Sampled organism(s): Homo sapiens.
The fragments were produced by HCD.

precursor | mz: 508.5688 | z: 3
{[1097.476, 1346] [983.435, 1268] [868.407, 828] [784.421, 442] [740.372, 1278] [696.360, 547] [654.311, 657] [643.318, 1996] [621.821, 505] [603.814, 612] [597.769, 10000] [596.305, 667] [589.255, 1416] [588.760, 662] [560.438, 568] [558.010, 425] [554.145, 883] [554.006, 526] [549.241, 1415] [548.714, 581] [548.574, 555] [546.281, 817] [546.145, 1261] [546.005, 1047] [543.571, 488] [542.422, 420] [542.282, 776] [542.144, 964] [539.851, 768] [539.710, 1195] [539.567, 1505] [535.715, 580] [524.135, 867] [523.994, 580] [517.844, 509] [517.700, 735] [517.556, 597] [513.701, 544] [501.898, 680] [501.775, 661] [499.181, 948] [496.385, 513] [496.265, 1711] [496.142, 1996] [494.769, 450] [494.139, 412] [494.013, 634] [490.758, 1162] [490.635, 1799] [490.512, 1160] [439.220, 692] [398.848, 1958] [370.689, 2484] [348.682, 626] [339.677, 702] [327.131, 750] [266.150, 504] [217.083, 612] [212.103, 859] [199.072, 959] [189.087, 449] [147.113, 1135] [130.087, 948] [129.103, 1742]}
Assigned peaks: y1 +K (147.113), y3 +YE (439.220), y5 +EK (696.360), y5 2+ (348.682), y7 +GD (868.407), y8 +D (983.435), y9 +N (1097.476), y9 2+ (549.241), y10 2+ +P (597.769), y10 3+ (398.848), y11 2+ +L (654.311), b2 +Q(+0.98)S (217.083), y1-H2O (129.103), y1-NH3 (130.087), y5-H2O 2+ (339.677), y10-H2O 2+ (588.760), y10-NH3 2+ (589.255), b2-H2O (199.072), a2 (189.087), PND internal (327.131), PNDGD internal (499.181)
Top candidate: Q(+0.98)SLPNDGDEKYEK
Confidence in the match: 0.99
Modifications: deamidation on Q1
Theoretical neutral mass: 1522.6787 Da
Mass error: +3.8 ppm
Share of listed intensity explained: 44%
Taxon: Homo sapiens
Observed mass: 1522.685 Da